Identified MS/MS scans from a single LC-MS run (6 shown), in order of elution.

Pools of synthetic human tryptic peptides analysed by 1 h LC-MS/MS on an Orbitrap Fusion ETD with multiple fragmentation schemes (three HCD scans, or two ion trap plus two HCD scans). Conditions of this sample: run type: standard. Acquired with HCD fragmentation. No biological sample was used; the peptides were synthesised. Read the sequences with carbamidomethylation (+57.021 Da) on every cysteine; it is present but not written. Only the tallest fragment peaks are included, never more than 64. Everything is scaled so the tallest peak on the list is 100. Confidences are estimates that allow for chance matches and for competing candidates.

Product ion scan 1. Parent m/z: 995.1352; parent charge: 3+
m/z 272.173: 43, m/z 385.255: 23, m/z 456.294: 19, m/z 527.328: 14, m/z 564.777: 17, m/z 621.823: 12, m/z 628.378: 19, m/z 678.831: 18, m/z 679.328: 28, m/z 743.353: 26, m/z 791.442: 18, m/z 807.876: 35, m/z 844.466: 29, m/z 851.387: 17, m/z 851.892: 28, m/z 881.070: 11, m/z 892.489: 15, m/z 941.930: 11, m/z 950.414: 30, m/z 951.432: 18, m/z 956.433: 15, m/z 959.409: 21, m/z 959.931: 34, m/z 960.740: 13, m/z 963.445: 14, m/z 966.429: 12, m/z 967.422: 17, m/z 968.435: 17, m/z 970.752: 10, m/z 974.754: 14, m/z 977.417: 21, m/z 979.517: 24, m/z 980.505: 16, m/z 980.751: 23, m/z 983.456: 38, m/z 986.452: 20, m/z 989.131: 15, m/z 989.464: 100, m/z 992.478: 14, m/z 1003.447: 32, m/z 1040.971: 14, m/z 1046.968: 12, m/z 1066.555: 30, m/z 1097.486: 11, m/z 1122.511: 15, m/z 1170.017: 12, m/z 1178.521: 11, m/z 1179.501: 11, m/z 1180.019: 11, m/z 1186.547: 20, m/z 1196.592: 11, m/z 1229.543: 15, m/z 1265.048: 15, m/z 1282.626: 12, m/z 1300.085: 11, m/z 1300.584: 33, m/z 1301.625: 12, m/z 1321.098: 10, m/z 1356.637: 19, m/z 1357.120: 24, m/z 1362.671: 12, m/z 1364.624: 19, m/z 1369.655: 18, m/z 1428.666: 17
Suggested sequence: KQQENIYSHLDEESSESSTYTAALPR - 0.99
Calculated monoisotopic mass: 2982.3843 Da | Precursor error: -0.2 ppm | Explained intensity: 49% | Backbone bonds with an ion: 14 of 25
Peak labels: 272.173 y2 | 385.255 y3 | 456.294 y4 | 527.328 y5 | 564.777 b9(2+) | 628.378 y6 | 678.831 b11(2+) | 679.328 b11(2+)+i | 743.353 b12(2+) | 791.442 y7 | 807.876 b13(2+) | 851.387 b14(2+) | 851.892 b14(2+)+i | 892.489 y8 | 950.414 b16-H2O(2+) | 959.409 b16(2+) | 979.517 y9 | 989.131 p-H2O(3+) | 989.464 p-NH3(3+) | 1066.555 y10 | 1170.017 b20-NH3(2+) | 1178.521 b20(2+) | 1282.626 y12 | 1300.085 b23(2+) | 1356.637 b11 | 1369.655 y13

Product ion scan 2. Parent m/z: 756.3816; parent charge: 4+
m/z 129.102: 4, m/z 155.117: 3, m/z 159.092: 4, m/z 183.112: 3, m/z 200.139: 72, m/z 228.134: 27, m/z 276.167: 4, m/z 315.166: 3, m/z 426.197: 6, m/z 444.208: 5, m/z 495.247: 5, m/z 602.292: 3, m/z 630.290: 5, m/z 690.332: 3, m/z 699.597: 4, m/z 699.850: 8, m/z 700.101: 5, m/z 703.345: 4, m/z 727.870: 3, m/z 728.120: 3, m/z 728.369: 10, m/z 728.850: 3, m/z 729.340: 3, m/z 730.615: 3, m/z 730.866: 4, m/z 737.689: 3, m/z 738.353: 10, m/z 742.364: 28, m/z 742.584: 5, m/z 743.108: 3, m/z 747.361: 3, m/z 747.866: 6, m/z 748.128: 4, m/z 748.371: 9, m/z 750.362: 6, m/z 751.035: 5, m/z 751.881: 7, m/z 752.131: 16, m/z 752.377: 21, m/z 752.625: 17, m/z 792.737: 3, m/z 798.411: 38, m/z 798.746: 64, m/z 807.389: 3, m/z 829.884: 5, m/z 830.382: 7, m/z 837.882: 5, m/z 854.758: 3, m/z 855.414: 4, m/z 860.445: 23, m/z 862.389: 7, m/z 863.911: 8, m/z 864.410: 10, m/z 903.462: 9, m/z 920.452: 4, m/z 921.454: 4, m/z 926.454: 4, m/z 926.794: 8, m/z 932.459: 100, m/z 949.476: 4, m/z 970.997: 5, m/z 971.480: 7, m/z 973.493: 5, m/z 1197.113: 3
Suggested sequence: NISEWPINKTLNEPGHDKPFSVNETR - 0.90
Calculated monoisotopic mass: 3021.4944 Da | Precursor error: +0.9 ppm | Explained intensity: 77% | Backbone bonds with an ion: 11 of 25
Peak labels: 159.092 Imm-W | 200.139 a2 | 228.134 b2 | 276.167 y2 | 315.166 b3 | 426.197 b4-H2O | 444.208 b4 | 495.247 y13(3+) | 602.292 a5 | 630.290 b5 | 699.597 y24(4+) | 699.850 y24(4+)+i | 700.101 y24(4+)+2i | 727.870 y25(4+) | 728.120 y25(4+)+i | 728.369 y19(3+) | 742.364 y13(2+) | 751.881 p-H2O(4+) | 752.131 p-NH3(4+) | 752.377 p-NH3(4+)+i | 752.625 p-NH3(4+)+2i | 798.411 y21(3+) | 798.746 y21(3+)+i | 860.445 y22(3+) | 863.911 y15(2+) | 864.410 y15(2+)+i | 903.462 y23(3+) | 920.452 y16(2+) | 932.459 y24(3+) | 949.476 y8 | 1197.113 y21(2+)

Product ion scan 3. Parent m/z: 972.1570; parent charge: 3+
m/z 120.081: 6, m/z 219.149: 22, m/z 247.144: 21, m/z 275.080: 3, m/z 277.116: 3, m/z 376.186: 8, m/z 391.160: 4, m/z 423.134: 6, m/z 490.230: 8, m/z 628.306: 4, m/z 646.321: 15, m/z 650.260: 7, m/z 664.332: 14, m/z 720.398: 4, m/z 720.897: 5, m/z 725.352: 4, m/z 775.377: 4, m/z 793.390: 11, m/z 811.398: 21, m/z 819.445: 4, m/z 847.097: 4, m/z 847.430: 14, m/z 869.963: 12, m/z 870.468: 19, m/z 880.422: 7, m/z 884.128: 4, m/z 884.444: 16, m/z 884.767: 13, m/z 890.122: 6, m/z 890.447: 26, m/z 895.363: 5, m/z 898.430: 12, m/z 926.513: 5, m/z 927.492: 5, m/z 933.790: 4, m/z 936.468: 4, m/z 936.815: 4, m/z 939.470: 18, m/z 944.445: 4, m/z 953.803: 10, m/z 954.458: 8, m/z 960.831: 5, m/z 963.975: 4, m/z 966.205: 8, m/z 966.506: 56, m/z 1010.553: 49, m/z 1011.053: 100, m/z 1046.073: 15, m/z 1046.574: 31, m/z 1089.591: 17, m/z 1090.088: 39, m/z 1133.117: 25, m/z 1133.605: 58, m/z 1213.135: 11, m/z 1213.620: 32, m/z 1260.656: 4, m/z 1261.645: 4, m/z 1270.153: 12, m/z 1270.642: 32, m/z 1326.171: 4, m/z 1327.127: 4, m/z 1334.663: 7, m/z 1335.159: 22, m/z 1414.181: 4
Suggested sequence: VFENCSSAPALGLERPEEHLYALVGR - 0.90
Calculated monoisotopic mass: 2913.4443 Da | Precursor error: +1.7 ppm | Explained intensity: 48% | Backbone bonds with an ion: 10 of 25
Peak labels: 120.081 Imm-F | 219.149 a2 | 247.144 b2 | 376.186 b3 | 391.160 int FEN | 490.230 b4 | 650.260 b5 | 720.398 y12(2+) | 720.897 y12(2+)+i | 847.097 y23(3+) | 869.963 y15(2+) | 870.468 y15(2+)+i | 895.363 b8 | 926.513 y16(2+) | 1010.553 y18(2+) | 1011.053 y18(2+)+i | 1046.073 y19(2+) | 1046.574 y19(2+)+i | 1089.591 y20(2+) | 1090.088 y20(2+)+i | 1133.117 y21(2+) | 1213.135 y22(2+) | 1261.645 y23-NH3(2+) | 1270.153 y23(2+) | 1326.171 y24-NH3(2+) | 1334.663 y24(2+)

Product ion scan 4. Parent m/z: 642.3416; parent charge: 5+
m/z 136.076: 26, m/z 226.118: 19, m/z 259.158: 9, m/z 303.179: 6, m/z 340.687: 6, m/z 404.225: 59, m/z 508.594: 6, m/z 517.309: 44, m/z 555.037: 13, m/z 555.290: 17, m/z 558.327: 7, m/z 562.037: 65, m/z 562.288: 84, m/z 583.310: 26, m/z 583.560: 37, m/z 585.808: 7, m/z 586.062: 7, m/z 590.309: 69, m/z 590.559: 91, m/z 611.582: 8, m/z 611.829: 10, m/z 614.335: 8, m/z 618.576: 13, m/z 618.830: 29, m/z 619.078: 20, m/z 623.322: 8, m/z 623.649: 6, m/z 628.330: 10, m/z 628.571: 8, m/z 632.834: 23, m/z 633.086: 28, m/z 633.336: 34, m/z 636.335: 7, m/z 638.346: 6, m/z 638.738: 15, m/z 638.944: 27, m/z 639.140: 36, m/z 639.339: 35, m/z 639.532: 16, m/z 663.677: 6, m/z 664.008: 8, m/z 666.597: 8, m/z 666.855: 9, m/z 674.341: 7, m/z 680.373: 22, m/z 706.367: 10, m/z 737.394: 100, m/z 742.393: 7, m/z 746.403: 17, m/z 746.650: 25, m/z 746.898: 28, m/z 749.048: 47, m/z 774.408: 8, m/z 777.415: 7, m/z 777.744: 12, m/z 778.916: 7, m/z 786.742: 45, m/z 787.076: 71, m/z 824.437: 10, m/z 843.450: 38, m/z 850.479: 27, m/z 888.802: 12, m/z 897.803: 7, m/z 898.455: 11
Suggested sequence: PQWEALQTRYIHSLQHQQLLGYITQR - 0.90
Calculated monoisotopic mass: 3206.6737 Da | Precursor error: -0.7 ppm | Explained intensity: 45% | Backbone bonds with an ion: 11 of 25
Peak labels: 136.076 Imm-Y | 226.118 b2 | 259.158 y4(2+) | 303.179 y2 | 340.687 y5(2+) | 404.225 y3 | 508.594 b12(3+) | 517.309 y4 | 638.738 p-H2O(5+) | 638.944 p-H2O(5+)+i | 639.140 p-H2O(5+)+2i | 639.339 p-H2O(5+)+3i | 663.677 b16(3+) | 664.008 b16(3+)+i | 680.373 y5 | 706.367 b17(3+) | 737.394 y6 | 749.048 b18(3+) | 786.742 b19(3+) | 787.076 b19(3+)+i | 824.437 b20(3+) | 843.450 b21(3+) | 850.479 y7 | 897.803 b22(3+)

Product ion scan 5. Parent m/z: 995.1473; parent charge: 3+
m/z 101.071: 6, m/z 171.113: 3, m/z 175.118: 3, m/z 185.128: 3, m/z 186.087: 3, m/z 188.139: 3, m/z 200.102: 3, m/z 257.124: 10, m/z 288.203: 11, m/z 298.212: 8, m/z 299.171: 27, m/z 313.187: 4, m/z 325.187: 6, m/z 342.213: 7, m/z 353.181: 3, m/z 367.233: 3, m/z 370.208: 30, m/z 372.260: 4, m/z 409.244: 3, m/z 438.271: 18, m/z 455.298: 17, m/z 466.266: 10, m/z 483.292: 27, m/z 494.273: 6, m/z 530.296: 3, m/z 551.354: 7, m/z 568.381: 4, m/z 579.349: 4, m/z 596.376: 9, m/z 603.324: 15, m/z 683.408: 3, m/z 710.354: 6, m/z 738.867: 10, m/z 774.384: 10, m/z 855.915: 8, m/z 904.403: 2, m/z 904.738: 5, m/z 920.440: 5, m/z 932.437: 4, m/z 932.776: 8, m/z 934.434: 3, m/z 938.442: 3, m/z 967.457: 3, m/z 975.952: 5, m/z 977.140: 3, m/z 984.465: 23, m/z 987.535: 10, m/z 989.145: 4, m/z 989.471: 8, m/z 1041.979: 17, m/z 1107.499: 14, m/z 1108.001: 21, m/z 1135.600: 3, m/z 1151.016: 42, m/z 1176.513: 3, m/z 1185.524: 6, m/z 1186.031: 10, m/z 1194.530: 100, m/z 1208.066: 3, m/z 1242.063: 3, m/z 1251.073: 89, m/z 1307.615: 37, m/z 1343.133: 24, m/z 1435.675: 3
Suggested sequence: LGQALLSSMDQEYAGPGYDIRDWELR - 0.99
Calculated monoisotopic mass: 2982.4182 Da | Precursor error: +0.6 ppm | Explained intensity: 89% | Backbone bonds with an ion: 19 of 25
Peak labels: 101.071 Imm-Q | 171.113 b2 | 175.118 y1 | 185.128 int AL | 186.087 int GQ | 200.102 int QA | 257.124 int GQA | 288.203 y2 | 298.212 int ALL | 299.171 b3 | 313.187 int QAL | 342.213 a4 | 353.181 b4-NH3 | 370.208 b4 | 455.298 a5 | 466.266 b5-NH3 | 483.292 b5 | 494.273 y7(2+) | 568.381 a6 | 579.349 b6-NH3 | 596.376 b6 | 603.324 y4 | 683.408 b7 | 710.354 y11(2+) | 738.867 y12(2+) | 774.384 y13(2+) | 855.915 y14(2+) | 920.440 y15(2+) | 938.442 y24(3+) | 975.952 y16-NH3(2+) | 984.465 y16(2+) | 987.535 y7 | 989.145 p-H2O(3+) | 989.471 p-NH3(3+) | 1041.979 y17(2+) | 1107.499 y18(2+) | 1108.001 y18(2+)+i | 1151.016 y19(2+) | 1185.524 y20-H2O(2+) | 1186.031 y20-H2O(2+)+i | 1194.530 y20(2+) | 1242.063 y21-H2O(2+) | 1251.073 y21(2+) | 1307.615 y22(2+) | 1343.133 y23(2+) | 1435.675 y25(2+)

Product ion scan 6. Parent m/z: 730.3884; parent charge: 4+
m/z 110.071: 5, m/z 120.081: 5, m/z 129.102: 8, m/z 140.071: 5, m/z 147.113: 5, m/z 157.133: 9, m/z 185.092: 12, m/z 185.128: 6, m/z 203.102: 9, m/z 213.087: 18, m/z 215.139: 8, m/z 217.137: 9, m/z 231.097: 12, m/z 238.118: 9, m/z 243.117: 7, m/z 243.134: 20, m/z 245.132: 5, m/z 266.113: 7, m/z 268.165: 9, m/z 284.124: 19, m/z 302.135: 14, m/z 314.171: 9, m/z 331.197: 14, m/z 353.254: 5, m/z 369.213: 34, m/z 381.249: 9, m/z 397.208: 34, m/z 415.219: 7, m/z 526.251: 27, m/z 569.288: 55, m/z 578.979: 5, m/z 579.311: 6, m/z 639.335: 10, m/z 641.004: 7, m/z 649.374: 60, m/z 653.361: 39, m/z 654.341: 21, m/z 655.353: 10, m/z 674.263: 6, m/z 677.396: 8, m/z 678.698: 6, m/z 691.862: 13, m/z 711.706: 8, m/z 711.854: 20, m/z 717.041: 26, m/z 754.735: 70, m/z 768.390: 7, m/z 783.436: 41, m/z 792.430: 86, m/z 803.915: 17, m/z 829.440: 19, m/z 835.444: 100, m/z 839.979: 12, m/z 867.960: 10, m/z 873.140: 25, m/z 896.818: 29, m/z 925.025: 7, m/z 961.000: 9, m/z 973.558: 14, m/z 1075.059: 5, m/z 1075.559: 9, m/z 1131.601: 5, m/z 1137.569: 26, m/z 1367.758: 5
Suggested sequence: ETALEILDLWKAIDGLPYSHPPQPSK - 0.99
Calculated monoisotopic mass: 2917.5226 Da | Precursor error: +0.7 ppm | Explained intensity: 74% | Backbone bonds with an ion: 17 of 25
Peak labels: 110.071 Imm-H | 129.102 y1-H2O | 147.113 y1 | 157.133 int AL-CO | 185.092 int PS | 185.128 int AL | 203.102 a2 | 213.087 b2-H2O | 215.139 int LE-CO | 231.097 b2 | 243.134 int LE | 268.165 int GLP | 284.124 b3-H2O | 302.135 b3 | 314.171 y3-NH3 | 331.197 y3 | 397.208 b4-H2O | 415.219 b4 | 526.251 b5-H2O | 569.288 y10(2+) | 578.979 y16(3+) | 579.311 y16(3+)+i | 639.335 b6-H2O | 641.004 y17(3+) | 653.361 y6 | 654.341 y12(2+) | 678.698 y18(3+) | 711.854 y13(2+) | 717.041 y19(3+) | 754.735 y20(3+) | 768.390 y14(2+) | 792.430 y21(3+) | 803.915 y15(2+) | 835.444 y22(3+) | 867.960 y16(2+) | 873.140 y23(3+) | 896.818 y24(3+) | 961.000 y17(2+) | 1075.059 y19(2+) | 1075.559 y19(2+)+i | 1131.601 y20(2+) | 1137.569 y10